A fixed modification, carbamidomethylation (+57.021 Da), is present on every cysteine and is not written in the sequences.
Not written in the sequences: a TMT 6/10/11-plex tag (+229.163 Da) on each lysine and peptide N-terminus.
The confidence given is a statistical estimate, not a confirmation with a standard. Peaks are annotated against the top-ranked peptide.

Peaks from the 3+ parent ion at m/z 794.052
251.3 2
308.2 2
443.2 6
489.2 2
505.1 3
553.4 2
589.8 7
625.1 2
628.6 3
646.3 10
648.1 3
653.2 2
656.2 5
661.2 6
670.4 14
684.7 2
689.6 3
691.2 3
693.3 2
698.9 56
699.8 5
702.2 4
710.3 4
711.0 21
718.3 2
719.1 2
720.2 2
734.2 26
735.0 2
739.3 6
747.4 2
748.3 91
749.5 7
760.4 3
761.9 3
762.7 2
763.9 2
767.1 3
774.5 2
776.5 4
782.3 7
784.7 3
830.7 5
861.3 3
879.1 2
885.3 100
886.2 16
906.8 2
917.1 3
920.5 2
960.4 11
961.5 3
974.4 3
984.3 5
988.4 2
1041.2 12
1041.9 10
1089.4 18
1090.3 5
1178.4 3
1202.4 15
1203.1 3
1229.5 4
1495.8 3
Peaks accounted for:
443.2: y8++
505.1: y4
589.8: y11++
646.3: y12++
661.2: b10-H2O++
670.4: b10++
698.9: b11++
739.3: b12-H2O++
748.3: b12++
885.3: y8
886.2: y8 iso1
917.1: b6
974.4: b7
984.3: y9
1041.2: y10
1089.4: b8
1090.3: b8 iso1
1178.4: y11
1202.4: b9
Top hit: MCIGPEGDLHGVPPGECAVR (prob. 0.90)
Formula: C97[13C]4H163N28[15N]O31S3 | Theoretical neutral mass: 2379.1336 Da | Matched intensity: 67% | Cleavages seen: 8 of 19 | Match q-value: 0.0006 | Protein match: Betaine--homocysteine S-methyltransferase 1 (Bhmt, O35490) | Taxon: Mus musculus | Precursor neutral mass: 2379.134 Da | Cleavage: one end was not made by the enzyme | Stretches of unproven order: M1-E6, P13-E16, C17-R20

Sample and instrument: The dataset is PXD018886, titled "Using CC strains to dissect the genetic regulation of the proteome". Sample from Mus musculus. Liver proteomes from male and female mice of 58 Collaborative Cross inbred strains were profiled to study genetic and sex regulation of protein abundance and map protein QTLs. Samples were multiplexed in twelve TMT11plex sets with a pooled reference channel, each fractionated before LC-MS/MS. Proteolytic enzyme: trypsin. Note that the data were acquired on Orbitrap Fusion Lumos with CID fragmentation. Fragment masses are of low resolution, good to about 0.5 m/z.